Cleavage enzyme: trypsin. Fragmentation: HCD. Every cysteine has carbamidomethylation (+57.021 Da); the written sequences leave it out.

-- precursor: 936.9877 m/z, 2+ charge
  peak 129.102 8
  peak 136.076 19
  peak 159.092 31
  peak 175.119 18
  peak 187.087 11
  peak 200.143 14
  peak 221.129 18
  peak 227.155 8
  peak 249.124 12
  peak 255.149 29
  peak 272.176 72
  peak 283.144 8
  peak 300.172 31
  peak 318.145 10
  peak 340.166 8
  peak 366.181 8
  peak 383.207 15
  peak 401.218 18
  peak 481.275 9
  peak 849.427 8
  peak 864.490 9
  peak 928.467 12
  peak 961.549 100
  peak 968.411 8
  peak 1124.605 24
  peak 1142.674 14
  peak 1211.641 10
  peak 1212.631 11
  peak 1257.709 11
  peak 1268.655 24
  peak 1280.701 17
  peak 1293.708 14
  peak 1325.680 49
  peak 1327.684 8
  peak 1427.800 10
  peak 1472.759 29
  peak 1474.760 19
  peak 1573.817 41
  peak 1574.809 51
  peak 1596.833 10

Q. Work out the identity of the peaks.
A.
* 175.12 = y1
* 864.49 = y8
* 961.55 = y9
* 481.28 = y9++
* 1124.61 = y10
* 1211.64 = y11
* 1268.66 = y12
* 1325.68 = y13
* 1472.76 = y14
* 1573.82 = y15
* 300.17 = b2
* 401.22 = b3
* 383.21 = b3-H2O
* 272.18 = a2
* 928.47 = parent-NH3++
* 221.13 = internal TF-CO
* 249.12 = internal TF
* 318.15 = internal YPG
* 136.08 = Y immonium
* 159.09 = W immonium
* 1574.81 = y15 iso1

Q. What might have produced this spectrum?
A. WITFGGSYPGTLSALFR
Conf.: very strong

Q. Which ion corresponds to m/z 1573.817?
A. Peak at m/z 1573.817, assigned y15: the last 15 residues (TFGGSYPGTLSALFR), charge 1+.

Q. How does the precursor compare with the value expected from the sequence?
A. Error +2.0 ppm vs. calculated m/z 936.9858.

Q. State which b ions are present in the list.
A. b2 and b3.